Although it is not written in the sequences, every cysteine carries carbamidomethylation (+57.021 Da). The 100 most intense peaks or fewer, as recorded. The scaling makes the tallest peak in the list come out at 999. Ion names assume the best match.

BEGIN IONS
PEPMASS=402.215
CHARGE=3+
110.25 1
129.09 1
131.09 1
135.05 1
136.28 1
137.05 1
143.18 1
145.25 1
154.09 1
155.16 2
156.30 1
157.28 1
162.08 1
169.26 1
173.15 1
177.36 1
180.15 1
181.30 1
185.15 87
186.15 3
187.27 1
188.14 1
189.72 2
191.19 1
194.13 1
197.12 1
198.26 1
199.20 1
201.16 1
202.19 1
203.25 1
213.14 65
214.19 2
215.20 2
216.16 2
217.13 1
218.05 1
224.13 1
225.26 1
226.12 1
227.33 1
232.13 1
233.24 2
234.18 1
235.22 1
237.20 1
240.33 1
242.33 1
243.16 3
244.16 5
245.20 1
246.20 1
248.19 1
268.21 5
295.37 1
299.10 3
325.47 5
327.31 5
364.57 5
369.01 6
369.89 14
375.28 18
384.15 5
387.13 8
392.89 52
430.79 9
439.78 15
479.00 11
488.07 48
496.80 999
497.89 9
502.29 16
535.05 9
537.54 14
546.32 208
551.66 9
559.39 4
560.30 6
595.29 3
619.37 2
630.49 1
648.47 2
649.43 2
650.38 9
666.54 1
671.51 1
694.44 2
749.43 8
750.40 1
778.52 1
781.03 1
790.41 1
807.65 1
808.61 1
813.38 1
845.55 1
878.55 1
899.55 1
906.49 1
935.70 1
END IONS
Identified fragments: 185.15 = y1 | 496.80 = y8++ | 546.32 = y9++ | 213.14 = b2
Best hit: IVNEVDHVNR(+10) - high
PTMs: a heavy SILAC label on R10; Molecular formula: C44[13C]6H83N13[15N]4O17; Matched intensity: 79%; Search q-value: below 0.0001; Protein match: GMP synthase [glutamine-hydrolyzing] (guaA, A6QE71); Residues: 488-497; Organism: Staphylococcus aureus; Measured neutral mass: 1203.623 Da

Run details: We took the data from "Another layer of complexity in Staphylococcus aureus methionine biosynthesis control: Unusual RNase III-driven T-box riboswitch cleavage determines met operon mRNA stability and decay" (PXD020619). Sample organism: Staphylococcus aureus subsp. aureus str. Newman. Sample conditions: strain: Newman; material: cells; medium: chemically defined medium without methionine; treatment: methionine addition after methionine deprivation; dose: 10 mM methionine. Digestion enzyme: trypsin. Expect fragment mass errors of up to 0.5 m/z.